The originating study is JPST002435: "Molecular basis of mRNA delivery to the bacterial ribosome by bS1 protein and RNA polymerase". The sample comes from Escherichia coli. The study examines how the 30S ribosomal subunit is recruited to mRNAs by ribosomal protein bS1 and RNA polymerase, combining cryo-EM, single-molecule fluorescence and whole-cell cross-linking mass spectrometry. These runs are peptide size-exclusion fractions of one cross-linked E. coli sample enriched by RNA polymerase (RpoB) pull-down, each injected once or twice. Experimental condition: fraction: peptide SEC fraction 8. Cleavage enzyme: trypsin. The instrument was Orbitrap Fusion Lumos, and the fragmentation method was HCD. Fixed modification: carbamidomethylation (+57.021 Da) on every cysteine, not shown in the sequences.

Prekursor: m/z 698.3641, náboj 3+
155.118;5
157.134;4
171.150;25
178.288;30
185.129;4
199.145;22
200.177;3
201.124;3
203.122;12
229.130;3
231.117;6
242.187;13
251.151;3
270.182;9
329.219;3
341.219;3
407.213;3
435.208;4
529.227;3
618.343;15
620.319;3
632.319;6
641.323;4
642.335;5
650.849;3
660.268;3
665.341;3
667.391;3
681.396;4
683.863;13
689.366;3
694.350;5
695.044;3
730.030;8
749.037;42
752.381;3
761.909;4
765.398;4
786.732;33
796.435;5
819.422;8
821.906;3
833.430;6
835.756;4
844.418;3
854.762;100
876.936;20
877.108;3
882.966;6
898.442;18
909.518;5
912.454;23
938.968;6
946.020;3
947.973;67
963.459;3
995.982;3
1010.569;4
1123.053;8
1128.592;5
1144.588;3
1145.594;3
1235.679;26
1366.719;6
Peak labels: 667.39 y6, 796.44 y7, 909.52 y8, 1010.57 y9, 1235.68 y11, 618.34 y11 2+, 1366.72 y12, 683.86 y12 2+, 761.91 y14 2+, 819.42 y15 2+, 876.94 y16 2+, 912.45 y17 2+, 947.97 y18 2+, 632.32 y18 3+, 665.34 y19 3+, 199.15 b2, 270.18 b3, 341.22 b4, 201.12 y2-NH3, 938.97 y18-H2O 2+, 171.15 a2, 242.19 a3, 157.13 int. AI-CO, 185.13 int. AI, 203.12 int. VM-CO, 231.12 int. VM
Top candidate: VVAADDGVMPQTIEAIQHAK
Probability: 99%
Other candidates: nothing close
Modified residues: none | Monoisotopic mass: 2092.0623 Da | Explained intensity: 47% | Precursor neutral mass: 2092.070 Da | Cleavage: one end was not made by the enzyme